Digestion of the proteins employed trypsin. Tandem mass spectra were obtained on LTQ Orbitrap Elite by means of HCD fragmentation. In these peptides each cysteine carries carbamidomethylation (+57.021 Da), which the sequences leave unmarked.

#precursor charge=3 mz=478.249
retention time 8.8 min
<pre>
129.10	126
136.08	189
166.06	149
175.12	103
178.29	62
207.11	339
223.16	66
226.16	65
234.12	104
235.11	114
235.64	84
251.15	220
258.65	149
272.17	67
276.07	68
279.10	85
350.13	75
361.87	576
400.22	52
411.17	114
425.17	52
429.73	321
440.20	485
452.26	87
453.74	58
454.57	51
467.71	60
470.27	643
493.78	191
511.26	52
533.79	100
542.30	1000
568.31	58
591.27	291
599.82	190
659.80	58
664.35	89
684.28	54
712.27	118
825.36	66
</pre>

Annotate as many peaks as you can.
136.08 = imm. Y | 175.12 = y1 | 207.11 = a2 | 226.16 = internal-PK | 235.11 = b2 | 258.65 = y4²⁺ | 279.10 = internal-YD | 350.13 = b3 | 361.87 = y10³⁺ | 400.22 = y11³⁺ | 429.73 = y8²⁺ | 454.57 = y12³⁺ | 493.78 = y9²⁺ | 533.79 = y10-NH3²⁺ | 542.30 = y10²⁺ | 568.31 = internal-PKGGLD | 599.82 = y11²⁺

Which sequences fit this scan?
AYDPKGGLDNARR (secure, 99%)